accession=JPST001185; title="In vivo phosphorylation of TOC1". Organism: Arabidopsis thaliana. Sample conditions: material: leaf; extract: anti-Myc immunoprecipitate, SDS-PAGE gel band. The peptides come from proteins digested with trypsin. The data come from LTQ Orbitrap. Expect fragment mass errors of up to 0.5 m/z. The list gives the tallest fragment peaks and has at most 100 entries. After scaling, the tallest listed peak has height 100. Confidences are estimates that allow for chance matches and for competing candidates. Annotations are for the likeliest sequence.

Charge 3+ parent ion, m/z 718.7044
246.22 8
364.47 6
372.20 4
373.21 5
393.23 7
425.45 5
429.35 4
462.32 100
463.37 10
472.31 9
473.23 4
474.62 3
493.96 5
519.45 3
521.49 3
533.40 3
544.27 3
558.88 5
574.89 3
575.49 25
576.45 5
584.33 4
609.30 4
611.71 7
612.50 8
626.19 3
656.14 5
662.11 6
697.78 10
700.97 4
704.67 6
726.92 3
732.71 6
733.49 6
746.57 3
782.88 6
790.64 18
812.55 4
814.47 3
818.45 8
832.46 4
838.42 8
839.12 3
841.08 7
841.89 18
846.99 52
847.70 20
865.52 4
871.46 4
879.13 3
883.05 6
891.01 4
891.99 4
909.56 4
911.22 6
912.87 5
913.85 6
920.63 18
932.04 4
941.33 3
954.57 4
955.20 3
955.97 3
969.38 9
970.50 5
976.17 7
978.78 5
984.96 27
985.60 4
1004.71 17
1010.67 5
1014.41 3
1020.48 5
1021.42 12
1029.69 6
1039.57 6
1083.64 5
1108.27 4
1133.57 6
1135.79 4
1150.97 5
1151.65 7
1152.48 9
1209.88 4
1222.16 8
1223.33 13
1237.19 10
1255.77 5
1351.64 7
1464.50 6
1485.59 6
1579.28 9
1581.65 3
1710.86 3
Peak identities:
mz,ion
462.32,y4
575.49,y5
558.88,y10^2
920.63,y17^2
984.96,y18^2
372.20,b4
584.33,b6
812.55,b8
1151.65,b11
1351.64,b13
790.64,b15^2
846.99,b16^2
969.38,b18^2
1004.71,b19^2
463.37,y4 13C
ID: NAEGPDIDIILAEIDLPM[+15.9949]AK
How sure: 0.98
Mods: oxidation on M18; Molecular formula: C94H156N22O33S; Calculated mass: 2153.0926 Da; Explained intensity: 41%; Bonds covered: 12 of 19; Observed mass: 2153.091 Da; Stretches of unproven order: N1-A2, P5-D6, I7-D8, A12-E13, I14-D15, P17-M18